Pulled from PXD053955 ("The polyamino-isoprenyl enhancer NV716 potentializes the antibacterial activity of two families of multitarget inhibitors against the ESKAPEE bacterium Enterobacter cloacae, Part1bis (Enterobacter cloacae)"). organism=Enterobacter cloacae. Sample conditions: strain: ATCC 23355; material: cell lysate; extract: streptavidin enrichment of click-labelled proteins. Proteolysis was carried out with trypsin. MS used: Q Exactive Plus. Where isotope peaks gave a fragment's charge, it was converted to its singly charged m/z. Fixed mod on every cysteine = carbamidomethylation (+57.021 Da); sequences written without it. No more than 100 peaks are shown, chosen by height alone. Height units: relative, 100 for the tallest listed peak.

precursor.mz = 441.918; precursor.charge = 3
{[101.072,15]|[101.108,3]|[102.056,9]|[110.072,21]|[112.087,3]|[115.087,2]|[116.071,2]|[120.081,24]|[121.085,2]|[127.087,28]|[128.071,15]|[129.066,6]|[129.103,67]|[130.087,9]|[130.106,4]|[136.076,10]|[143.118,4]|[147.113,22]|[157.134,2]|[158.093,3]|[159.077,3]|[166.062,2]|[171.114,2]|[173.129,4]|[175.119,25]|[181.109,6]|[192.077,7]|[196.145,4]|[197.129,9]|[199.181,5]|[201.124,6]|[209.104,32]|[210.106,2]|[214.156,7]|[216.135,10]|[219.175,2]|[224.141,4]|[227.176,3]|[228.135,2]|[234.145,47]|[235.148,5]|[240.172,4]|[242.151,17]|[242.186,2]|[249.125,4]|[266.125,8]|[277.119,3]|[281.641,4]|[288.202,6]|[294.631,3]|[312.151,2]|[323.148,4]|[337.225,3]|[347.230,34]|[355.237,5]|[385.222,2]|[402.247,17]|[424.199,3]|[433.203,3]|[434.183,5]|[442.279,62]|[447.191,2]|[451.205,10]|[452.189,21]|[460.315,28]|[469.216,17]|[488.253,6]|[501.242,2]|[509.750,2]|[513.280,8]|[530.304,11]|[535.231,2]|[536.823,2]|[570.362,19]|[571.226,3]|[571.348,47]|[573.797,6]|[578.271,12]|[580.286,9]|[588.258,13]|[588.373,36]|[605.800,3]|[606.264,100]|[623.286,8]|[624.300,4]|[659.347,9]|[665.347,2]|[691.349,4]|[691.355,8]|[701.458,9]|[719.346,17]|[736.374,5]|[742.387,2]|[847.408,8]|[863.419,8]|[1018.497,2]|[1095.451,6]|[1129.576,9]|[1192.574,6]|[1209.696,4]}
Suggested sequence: AHGGEK[+43.0058]IQIISK, 90%
Molecular formula: C57H98N18O18
Share of listed intensity explained: 59%
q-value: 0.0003
Neutral mass: 1322.732 Da
Stretches of unproven order: A1-H2
Fragment annotation: y1 (147.11) | y2 (234.15) | y3 (347.23) | y4 (460.32) | y5 (588.37) | y6 (701.46) | b2 (209.10) | b3 (266.13) | b4 (323.15) | b5 (452.19) | b6 (623.29) | b6^2 (312.15) | b7 (736.37) | y1-H2O (129.10) | y1-NH3 (130.09) | y2-H2O (216.14) | y5-H2O (570.36) | y5-NH3 (571.35) | b5-H2O (434.18) | b6-NH3 (606.26) | b7-NH3 (719.35) | b8-NH3 (847.41) | a2 (181.11) | int. IS-CO (173.13) | int. II-CO (199.18) | int. IS (201.12) | int. IQ-CO (214.16) | int. II (227.18) | int. IQ (242.15) | int. IQI (355.24) | imm(Q) (101.07) | imm(K) (101.11) | imm(E) (102.06) | imm(H) (110.07) | y1-H2O+i (130.11) | b2+i (210.11) | y2+i (235.15)